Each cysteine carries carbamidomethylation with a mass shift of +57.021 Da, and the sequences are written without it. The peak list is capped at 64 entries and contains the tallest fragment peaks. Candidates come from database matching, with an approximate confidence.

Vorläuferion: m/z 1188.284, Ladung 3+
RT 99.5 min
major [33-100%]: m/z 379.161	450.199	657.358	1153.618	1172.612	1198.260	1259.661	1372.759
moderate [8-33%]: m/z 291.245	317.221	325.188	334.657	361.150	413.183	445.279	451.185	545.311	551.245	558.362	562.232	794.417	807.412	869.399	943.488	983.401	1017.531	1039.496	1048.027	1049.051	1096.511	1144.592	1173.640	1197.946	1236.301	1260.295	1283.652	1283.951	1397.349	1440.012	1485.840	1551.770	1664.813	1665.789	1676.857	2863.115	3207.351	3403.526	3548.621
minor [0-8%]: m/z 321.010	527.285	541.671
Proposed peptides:
1) PLPTFAKPTAEPGQ(+0.98)DNPEWLISEDWALLQAVK - 65%
2) PLPTFAKPTAEPGQDNPEWLISEDWALLQAVK at M+1 - 15%
3) PLPTFAKPTAEPGQDN(+0.98)PEWLISEDWALLQAVK - 5%
Protein: E1A-binding protein p400 (EP400, Q96L91)
Protein's organism: Homo sapiens
Precursor neutral mass: 3561.830 Da
Ion assignments for the leading candidate: 317.22: y3 | 413.18: int. PEW | 445.28: y4 | 545.31: int. PTFAK | 558.36: y5 | 1039.50: b19^2 | 1153.62: b11 | 1172.61: y10 | 1259.66: y11 | 1372.76: y12 | 1485.84: y13 | 1551.77: b15 | 1665.79: b16 | 1676.86: y30^2

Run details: Sample species: Homo sapiens. Conditions of this sample: strain: U2OS; treatment: hydroxyurea; time: 2 h; extract: His10-SUMO-2 conjugate purification (denaturing). Protease for the digest: trypsin. Fragmentation | HCD.